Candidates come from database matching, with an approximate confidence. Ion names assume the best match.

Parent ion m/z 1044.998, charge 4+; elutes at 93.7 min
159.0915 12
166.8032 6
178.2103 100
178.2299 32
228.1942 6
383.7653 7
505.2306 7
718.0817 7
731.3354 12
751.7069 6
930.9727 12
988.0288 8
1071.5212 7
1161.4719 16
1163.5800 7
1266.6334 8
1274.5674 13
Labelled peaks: 505.2306 = y4; 731.3354 = y6 +PE; 1161.4719 = y10; 1274.5674 = y11 +L; 930.9727 = b16^2+; 159.0915 = imm. W
Candidates:
* FLK[GG]GMGYSTHAAQQILLSNPQMWWLNDSNPETDNR, probability 0.60
Observed mass: 4175.963 Da

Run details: Taxon: Homo sapiens. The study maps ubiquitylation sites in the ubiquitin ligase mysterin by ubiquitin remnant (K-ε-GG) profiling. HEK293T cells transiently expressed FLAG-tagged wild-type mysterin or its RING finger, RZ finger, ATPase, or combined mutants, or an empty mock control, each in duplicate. Proteins were cut into peptides with trypsin. MS instrument: Orbitrap Fusion Lumos | fragmentation: HCD.